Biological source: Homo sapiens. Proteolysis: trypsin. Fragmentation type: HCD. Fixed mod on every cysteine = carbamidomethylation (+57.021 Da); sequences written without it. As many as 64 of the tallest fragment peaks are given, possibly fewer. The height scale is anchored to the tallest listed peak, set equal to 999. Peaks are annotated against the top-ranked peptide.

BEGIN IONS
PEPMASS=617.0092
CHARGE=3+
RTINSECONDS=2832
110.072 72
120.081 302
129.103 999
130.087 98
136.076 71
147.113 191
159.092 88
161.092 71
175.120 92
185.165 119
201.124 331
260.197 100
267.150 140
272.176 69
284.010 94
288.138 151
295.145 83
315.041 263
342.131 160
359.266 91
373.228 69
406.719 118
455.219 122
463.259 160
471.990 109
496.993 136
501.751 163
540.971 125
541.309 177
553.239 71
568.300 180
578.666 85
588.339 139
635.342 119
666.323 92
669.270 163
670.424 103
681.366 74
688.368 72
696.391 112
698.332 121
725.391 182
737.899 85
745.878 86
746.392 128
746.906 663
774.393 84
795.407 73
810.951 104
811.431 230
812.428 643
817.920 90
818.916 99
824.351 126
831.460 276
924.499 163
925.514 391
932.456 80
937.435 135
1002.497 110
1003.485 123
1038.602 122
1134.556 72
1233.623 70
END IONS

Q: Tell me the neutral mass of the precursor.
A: Take the m/z, subtract 1.00728, multiply what remains by 3, and you get 1848.006 Da.

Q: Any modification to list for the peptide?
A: Yes. Modification(s): deamidation on N6.

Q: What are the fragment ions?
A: y1+ +K 147.113, y2+ +L 260.197, y3+ +V 359.266, y5+ +ND 588.339, y6+ +H 725.391, y7+ +S 812.428, y7++ 406.719, y8+ +I 925.514, y8++ 463.259, y9+ +L 1038.602, y13++ 746.906, y14++ +K 810.951, y14+++ 540.971, y15+++ +I 578.666, b6+ 698.332, b7+ +L 811.431, b8+ +L 924.499, b12++ 688.368, b13++ +D 745.878, b14++ +V 795.407, y1-H2O+ 129.103, y1-NH3+ 130.087, y13-H2O++ 737.899, a2+ 201.124, int PEN[Deamidated] 342.131, int PEN[Deamidated]LL 568.300, imm(H) 110.072, y14+++ iso1 541.309

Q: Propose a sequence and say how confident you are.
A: DIKPEN[Deamidated]LLISHNDVLK
Posterior probability: 0.99